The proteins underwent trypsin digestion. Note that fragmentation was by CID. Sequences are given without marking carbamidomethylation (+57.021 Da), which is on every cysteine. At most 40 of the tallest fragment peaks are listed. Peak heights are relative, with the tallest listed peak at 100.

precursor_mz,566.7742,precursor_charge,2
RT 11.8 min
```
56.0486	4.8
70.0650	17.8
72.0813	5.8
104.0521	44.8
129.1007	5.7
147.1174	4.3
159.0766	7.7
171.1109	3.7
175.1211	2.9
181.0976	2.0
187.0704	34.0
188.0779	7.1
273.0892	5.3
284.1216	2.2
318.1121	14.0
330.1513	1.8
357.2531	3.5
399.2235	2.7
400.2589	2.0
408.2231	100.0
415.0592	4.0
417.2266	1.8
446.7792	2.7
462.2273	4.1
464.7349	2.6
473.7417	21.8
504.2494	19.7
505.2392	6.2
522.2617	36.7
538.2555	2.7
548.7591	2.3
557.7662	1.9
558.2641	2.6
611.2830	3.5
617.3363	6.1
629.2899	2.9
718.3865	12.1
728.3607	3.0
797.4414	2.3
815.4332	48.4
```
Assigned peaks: y1 at 175.1211, y3 at 417.2266, y4 at 504.2494, y5 at 617.3363, y6 at 718.3865, y7 at 815.4332, y7 2+ at 408.2231, y8 2+ at 473.7417, y9 2+ at 538.2555, b2 at 187.0704, b3 at 318.1121, b6 at 629.2899, y7-H2O at 797.4414, y7-H2O 2+ at 399.2235, y8-H2O 2+ at 464.7349, b6-H2O at 611.2830, a2 at 159.0766, parent-H2O 2+ at 557.7662, parent-NH3 2+ at 558.2641, immonium P at 70.0650, immonium M at 104.0521
Ranking: {"GEMPTISNQR": "almost certain, 99%"}
Modified residues: none | Theoretical neutral mass: 1131.5343 Da | Residues the ladder does not order: N8-Q9